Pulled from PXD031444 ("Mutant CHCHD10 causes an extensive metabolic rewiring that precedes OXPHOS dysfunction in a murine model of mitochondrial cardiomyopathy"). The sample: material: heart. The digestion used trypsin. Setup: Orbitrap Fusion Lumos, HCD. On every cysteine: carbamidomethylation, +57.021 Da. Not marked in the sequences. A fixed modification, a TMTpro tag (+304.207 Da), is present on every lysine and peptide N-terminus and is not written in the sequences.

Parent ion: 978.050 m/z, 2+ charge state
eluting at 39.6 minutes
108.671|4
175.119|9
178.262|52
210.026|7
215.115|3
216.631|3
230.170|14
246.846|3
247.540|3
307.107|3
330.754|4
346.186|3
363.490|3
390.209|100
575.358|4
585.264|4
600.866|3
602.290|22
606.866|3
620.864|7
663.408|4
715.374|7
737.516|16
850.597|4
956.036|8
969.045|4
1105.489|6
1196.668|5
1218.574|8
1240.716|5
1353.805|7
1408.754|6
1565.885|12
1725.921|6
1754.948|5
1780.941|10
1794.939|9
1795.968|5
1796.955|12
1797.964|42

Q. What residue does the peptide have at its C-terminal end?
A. R, arginine.

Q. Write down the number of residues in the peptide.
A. Length: 12 residues.

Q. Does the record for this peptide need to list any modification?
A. No, nothing to report.

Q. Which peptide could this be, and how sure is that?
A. KLECTLPDGTGR (confidence 99%)

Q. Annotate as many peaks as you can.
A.
mz,ion
175.12,y1
390.21,y4
602.29,y6
715.37,y7
1105.49,y10
1218.57,y11
737.52,b1
850.60,b2
1240.72,b5
1353.81,b6
1565.89,b8
215.12,y2-NH3
585.26,y6-NH3
969.05,prec-H2O++

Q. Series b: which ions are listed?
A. b1, b2, b5, b6 and b8.